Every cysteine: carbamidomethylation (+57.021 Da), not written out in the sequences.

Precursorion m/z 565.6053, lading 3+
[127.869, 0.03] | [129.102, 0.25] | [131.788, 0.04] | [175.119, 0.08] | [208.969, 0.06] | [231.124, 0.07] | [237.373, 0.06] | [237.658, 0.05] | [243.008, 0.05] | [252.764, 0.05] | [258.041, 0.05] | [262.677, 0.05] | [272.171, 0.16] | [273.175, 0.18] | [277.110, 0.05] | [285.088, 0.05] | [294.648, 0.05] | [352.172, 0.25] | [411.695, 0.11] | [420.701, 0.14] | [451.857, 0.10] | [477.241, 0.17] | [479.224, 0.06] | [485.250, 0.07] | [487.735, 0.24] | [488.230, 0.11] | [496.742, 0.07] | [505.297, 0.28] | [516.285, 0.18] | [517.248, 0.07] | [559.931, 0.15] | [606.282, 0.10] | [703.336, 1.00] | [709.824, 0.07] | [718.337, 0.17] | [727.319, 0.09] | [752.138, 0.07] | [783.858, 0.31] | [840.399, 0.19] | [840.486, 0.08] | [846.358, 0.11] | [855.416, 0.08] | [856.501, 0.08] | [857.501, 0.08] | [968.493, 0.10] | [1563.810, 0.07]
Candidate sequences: {"KMNSHEKHPETNSR": "99%"}
Molecular formula: C68H111N25O24S
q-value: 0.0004
Observed mass: 1693.794 Da
Residues whose order the peaks leave open: N3-E6, T11-S13
Labelled peaks:
y6 703.34
y13++ 783.86
y6++ 352.17
b8-H2O++ 487.74
y7 840.40
y12++ 718.34
y4 477.24
parent-NH3+++ 559.93
y7++ 420.70
b8-NH3++ 488.23
y7-H2O++ 411.70
y8 968.49
y5 606.28
b6 727.32
b7 855.42
y1 175.12
b8++ 496.74
y12-NH3++ 709.82
y12+++ 479.22

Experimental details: Digestion: trypsin. Which instrument? Orbitrap Fusion.